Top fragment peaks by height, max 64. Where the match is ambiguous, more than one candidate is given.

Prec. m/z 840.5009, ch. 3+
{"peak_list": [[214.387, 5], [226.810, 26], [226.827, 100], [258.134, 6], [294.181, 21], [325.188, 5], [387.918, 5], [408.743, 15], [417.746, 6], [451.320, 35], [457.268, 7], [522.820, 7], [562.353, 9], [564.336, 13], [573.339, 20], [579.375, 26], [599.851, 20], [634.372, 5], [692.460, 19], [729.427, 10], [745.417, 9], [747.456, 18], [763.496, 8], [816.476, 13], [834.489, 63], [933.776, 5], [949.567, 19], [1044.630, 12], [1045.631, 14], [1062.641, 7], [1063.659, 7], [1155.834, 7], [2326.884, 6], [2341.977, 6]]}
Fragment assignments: 451.320 = y1 +K[TMTpro], 579.375 = y2 +Q, 692.460 = y3 +L, 763.496 = y4 +A, 949.567 = y6 +GE, 1062.641 = y7 +L, 634.372 = b3 +[TMTpro]-ISE, 747.456 = b4 +L, 834.489 = b5 +S, 1044.630 = b7 +PI, 562.353 = y2-17, 1045.631 = y7-17, 522.820 = y7-18^2, 729.427 = y11-18^2, 816.476 = b5-18
Assignment: [TMTpro]-ISELSPITAQILGEALQK[TMTpro]
P(correct): 99%
Mods: a TMTpro tag on the N-terminus and a TMTpro tag on K18
Calculated monoisotopic mass: 2518.4867 Da
Mass error: -2.3 ppm
Matched intensity: 48%
Species: Bdellovibrio bacteriovorus

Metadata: This one is from Bdellovibrio bacteriovorus HD100. Sample conditions: strain: HD100 and K-12 MG1655; material: cell pellet; genotype: wild type; medium: Ca/HEPES buffer. Proteins were proteolysed with trypsin. Mass spectrometer used: Orbitrap Fusion Lumos.